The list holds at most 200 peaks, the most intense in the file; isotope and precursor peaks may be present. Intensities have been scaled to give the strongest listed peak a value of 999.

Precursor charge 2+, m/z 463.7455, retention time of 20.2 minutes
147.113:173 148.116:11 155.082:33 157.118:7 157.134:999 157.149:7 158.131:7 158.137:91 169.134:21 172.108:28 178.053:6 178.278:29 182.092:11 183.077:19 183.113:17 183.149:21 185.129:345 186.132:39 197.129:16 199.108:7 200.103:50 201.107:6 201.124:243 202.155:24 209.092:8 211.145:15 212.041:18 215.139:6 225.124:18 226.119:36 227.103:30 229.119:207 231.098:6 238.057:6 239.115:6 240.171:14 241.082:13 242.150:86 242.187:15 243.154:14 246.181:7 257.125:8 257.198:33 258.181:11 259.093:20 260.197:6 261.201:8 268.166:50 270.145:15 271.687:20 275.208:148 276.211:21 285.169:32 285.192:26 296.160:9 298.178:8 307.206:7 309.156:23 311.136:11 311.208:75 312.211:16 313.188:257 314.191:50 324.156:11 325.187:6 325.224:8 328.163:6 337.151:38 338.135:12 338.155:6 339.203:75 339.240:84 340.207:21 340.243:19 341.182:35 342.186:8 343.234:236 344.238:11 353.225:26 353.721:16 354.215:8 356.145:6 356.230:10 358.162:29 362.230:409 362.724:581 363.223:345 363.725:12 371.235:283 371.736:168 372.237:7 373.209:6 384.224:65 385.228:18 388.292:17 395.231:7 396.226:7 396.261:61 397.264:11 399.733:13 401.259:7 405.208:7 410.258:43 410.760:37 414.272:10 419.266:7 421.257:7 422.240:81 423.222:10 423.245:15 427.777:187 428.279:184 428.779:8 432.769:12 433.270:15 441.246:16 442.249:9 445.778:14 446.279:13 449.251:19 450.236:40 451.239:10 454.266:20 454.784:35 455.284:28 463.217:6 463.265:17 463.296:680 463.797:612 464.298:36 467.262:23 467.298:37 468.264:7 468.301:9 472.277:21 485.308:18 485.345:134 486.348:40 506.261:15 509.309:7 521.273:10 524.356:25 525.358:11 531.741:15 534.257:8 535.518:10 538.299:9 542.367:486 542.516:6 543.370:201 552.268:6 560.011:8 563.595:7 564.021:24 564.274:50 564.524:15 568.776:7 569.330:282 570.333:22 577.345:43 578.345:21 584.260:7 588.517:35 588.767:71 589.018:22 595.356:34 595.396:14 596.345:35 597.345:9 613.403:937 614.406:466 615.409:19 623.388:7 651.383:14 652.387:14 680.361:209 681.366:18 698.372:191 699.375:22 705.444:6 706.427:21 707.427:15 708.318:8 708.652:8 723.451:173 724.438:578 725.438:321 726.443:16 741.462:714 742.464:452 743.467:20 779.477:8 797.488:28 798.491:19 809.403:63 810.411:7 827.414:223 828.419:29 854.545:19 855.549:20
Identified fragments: y1 = 147.113 | y2 = 246.181 | y3 = 343.234 | y4 = 472.277 | y5 = 569.330 | y5 2+ = 285.169 | y6 = 698.372 | y7 = 827.414 | b2 = 229.119 | b3 = 358.162 | b5 = 584.260 | y3-H2O = 325.224 | y4-H2O = 454.266 | y6-H2O = 680.361 | y7-H2O = 809.403 | y7-H2O 2+ = 405.208 | a2 = 201.124 | y1 isotope = 148.116 | y3 isotope = 344.238 | y5 isotope = 570.333 | y6-H2O isotope = 681.366 | y6 isotope = 699.375 | y7-H2O isotope = 810.411 | y7 isotope = 828.419
Proposed peptide: VEEPEPVK
Confidence: 99%
Modified residues: none | Elemental formula: C41H67N9O15 | Theoretical neutral mass: 925.4757 Da | Precursor mass error: +0.8 ppm | Organism: Homo sapiens | Stretches of unproven order: none
Apparently also in the isolation window: ALQAGPLKK [z=2] - b2 = 185.129 | y2 = 275.208 | b3 = 313.188 | b4 = 384.224 | y3 = 388.292 | b5 = 441.246 | y4 = 485.345 | b6 = 538.299 | y5 = 542.367 | y6 = 613.403 | b7 = 651.383 | y7 = 741.462 | b8 = 779.477 | y8 = 854.545

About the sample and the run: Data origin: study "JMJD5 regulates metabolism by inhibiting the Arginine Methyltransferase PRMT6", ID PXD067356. The study covers Homo sapiens and Mus musculus. enzyme=trypsin. Fragmentation was carried out by HCD, with Orbitrap Fusion Lumos as the instrument.